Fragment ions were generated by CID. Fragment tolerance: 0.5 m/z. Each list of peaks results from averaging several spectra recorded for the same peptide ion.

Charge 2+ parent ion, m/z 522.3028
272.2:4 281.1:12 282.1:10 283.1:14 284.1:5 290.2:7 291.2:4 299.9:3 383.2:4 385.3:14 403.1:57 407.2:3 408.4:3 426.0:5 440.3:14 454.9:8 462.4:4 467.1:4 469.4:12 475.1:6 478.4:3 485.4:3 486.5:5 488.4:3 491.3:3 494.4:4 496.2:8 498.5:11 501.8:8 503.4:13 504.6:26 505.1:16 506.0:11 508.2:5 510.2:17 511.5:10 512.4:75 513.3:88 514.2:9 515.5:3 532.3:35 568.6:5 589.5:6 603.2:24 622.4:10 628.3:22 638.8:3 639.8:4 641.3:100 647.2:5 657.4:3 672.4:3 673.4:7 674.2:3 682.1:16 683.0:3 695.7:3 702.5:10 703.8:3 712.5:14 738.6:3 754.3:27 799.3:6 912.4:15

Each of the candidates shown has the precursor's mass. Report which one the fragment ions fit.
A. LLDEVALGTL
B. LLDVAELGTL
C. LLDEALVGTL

B, i.e. LLDVAELGTL.

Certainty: 99%
Fragment matches:
- y3, 290.2
- y4, 403.1
- y5, 532.3
- y6, 603.2
- b5, 512.4
- b6, 641.3
- b7, 754.3
- b9, 912.4
- y8-H2O, 799.3
- precursor-H2O(2+), 513.3